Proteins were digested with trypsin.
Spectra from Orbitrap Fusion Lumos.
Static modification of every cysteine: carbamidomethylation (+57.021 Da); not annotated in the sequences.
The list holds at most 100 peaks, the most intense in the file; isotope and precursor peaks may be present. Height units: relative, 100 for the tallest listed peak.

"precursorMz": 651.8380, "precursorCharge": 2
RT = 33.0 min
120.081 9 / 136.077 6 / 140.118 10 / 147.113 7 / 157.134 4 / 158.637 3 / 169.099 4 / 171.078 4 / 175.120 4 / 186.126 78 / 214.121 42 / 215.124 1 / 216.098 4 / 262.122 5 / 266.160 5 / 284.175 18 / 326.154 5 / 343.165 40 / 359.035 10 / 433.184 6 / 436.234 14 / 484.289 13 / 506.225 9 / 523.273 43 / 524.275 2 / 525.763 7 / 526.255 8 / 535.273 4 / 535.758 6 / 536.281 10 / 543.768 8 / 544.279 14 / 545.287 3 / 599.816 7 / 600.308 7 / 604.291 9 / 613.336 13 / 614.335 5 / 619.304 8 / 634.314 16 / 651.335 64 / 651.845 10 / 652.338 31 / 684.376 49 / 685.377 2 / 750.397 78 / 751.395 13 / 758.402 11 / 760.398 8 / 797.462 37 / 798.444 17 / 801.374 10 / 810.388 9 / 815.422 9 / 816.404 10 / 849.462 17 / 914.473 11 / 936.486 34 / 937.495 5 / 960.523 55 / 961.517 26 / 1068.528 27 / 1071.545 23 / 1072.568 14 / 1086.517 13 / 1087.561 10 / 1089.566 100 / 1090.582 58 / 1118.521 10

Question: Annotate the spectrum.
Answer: 1089.57 (y9), 186.13 (a2), 960.52 (y8), 684.38 (y6), 214.12 (b2), 343.17 (b3), 797.46 (y7), 1071.55 (y9-H2O), 284.18 (y2), 484.29 (y4), 613.34 (y5), 801.37 (b7-H2O), 536.28 (y9-H2O++), 651.85 (precursor++), 506.23 (b4), 619.30 (b5), 147.11 (y1), 136.08 (immonium Y), 614.34 (y5 isotope), 685.38 (y6 isotope), 215.12 (b2 isotope)

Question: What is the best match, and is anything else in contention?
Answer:
  NVEYLAESIHK (99%)